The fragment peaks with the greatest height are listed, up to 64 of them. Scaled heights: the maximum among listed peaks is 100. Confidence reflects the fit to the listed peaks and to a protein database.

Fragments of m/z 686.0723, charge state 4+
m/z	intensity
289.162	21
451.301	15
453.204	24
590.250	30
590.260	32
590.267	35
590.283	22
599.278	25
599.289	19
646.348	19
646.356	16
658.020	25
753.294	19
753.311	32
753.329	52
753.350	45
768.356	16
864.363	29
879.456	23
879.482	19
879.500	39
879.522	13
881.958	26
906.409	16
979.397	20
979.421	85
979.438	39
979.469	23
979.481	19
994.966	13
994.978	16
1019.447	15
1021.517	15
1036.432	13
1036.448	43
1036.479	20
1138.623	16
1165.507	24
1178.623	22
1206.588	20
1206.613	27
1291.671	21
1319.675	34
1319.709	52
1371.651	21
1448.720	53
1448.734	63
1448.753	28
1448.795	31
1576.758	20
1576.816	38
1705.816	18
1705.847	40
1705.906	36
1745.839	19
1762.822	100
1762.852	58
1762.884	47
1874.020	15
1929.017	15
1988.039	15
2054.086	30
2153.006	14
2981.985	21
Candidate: SPREEPRAPWIEQEGPEYWDRN [90%]
PTMs: none
Mass error: -1.1 ppm
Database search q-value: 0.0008
Protein: HLA class I histocompatibility antigen, B alpha chain (HLA-B, P01889)
Fragment ions: 289.162: y_2, 453.204: b_4-NH3, 590.267: y_4, 599.278: b_5, 753.329: y_5, 768.356: y_12++, 864.363: y_6-H2O, 979.421: y_7, 994.978: b_17++, 1036.448: y_8, 1165.507: y_9, 1206.613: b_10, 1319.675: b_11, 1448.734: b_12, 1576.758: b_13, 1705.816: b_14, 1745.839: b_15-NH3, 1762.852: b_15

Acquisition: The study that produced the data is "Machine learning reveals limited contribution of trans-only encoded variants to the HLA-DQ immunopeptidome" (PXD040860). The specimen is from Homo sapiens. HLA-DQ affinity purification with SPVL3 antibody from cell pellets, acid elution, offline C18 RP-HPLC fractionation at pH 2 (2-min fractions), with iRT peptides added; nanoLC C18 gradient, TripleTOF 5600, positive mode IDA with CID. The sample: run type: fraction series; strain: IHW09052; material: HLA-homozygous B lymphoblastoid cells; medium: RPMI with 15% fetal bovine serum and sodium pyruvate; extract: HLA-DQ-bound peptides (SPVL3 antibody affinity eluate); fraction: RP-HPLC fraction 22. Proteolytic digestion was not part of the sample preparation. Spectra were acquired on TripleTOF 5600.